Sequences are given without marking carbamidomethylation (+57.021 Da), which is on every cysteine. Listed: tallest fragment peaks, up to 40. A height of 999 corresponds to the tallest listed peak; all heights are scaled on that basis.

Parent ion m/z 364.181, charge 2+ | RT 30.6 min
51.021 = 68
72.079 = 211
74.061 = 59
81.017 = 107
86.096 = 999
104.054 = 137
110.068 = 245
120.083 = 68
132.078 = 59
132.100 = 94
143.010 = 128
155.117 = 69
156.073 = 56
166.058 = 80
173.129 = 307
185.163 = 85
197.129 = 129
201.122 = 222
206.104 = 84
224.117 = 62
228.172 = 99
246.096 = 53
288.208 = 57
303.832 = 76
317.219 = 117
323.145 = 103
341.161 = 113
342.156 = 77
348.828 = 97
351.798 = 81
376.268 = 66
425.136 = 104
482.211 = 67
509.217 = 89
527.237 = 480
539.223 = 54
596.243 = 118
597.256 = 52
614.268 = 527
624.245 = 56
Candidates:
  LSWHAGG, probable
Molecular formula: C33H46N10O9; Theoretical neutral mass: 726.3449 Da; Matched intensity: 48%; Bond coverage: 3 of 6; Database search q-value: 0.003; Protein: C4-dicarboxylate ABC transporter substrate-binding protein (imp, I3R8S8); Organism: Haloferax mediterranei; Neutral mass: 726.347 Da; Specificity: one end was not made by the enzyme; Stretches of unproven order: H4-G7
Assignments:
51.021 = 68 <unknown>
72.079 = 211 <unknown>
74.061 = 59 <unknown>
81.017 = 107 <unknown>
86.096 = 999 <immonium L/I>
104.054 = 137 <unknown>
110.068 = 245 <unknown>
120.083 = 68 <unknown>
132.078 = 59 <unknown>
132.100 = 94 <unknown>
143.010 = 128 <unknown>
155.117 = 69 <unknown>
156.073 = 56 <unknown>
166.058 = 80 <unknown>
173.129 = 307 <a2+>
185.163 = 85 <unknown>
197.129 = 129 <unknown>
201.122 = 222 <b2+>
206.104 = 84 <unknown>
224.117 = 62 <unknown>
228.172 = 99 <unknown>
246.096 = 53 <unknown>
288.208 = 57 <unknown>
303.832 = 76 <unknown>
317.219 = 117 <unknown>
323.145 = 103 <y4-H2O+>
341.161 = 113 <y4+>
342.156 = 77 <unknown>
348.828 = 97 <unknown>
351.798 = 81 <unknown>
376.268 = 66 <unknown>
425.136 = 104 <unknown>
482.211 = 67 <unknown>
509.217 = 89 <unknown>
527.237 = 480 <y5+>
539.223 = 54 <unknown>
596.243 = 118 <unknown>
597.256 = 52 <unknown>
614.268 = 527 <y6+>
624.245 = 56 <unknown>

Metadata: Derived from Haloferax mediterranei ATCC 33500. Conditions of this sample: strain: R-4 (ATCC 33500); material: membrane fraction (detergent micelles); genotype: wild type; treatment: anaerobic with 50 mM nitrate (denitrifying); time: 6 days anaerobic incubation; medium: 20% salt water with 0.5% yeast extract; extract: Triton X-100 solubilised membrane proteins; method: reversed-phase peptide LC, positive ESI QTOF, Auto MS/MS. The protease here was trypsin. Precursors were fragmented using CID.